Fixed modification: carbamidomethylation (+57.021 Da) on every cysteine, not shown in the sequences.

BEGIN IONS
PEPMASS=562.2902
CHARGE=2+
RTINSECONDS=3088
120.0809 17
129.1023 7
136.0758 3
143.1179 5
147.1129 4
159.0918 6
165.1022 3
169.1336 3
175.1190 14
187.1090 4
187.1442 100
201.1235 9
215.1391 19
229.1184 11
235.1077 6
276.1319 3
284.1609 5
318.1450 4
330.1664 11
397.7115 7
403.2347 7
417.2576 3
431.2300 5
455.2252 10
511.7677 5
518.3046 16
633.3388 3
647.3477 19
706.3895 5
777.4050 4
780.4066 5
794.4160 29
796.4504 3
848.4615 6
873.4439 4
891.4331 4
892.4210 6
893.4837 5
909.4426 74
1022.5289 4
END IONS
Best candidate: TLDFETNKR, 99%
Mods: none | Precursor mass error: -1.0 ppm | Explained intensity: 78% | Backbone bonds with an ion: 7 of 8 | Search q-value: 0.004
Interpreted peaks:
mz,ion
120.08,imm F
175.12,y1
187.14,a2
201.12,internal LD-CO
215.14,b2
229.12,internal LD
330.17,b3
397.71,y6++
417.26,y3
455.23,y7++
511.77,y8++
518.30,y4
647.35,y5
794.42,y6
891.43,y7-H2O
892.42,y7-NH3
909.44,y7
1022.53,y8

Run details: Taxon: Sporothrix sp. Extracellular vesicles were isolated from two sporotrichosis agents, Sporothrix brasiliensis and Sporothrix schenckii, grown on solid medium, and their protein cargo was characterised by label-free proteomics to find shared and species-specific components. Three biological replicates per species were run, mostly in technical duplicate. Enzymatic digestion was performed using trypsin. The peptide ions were fragmented by HCD; the mass spectrometer was Orbitrap Exploris 480.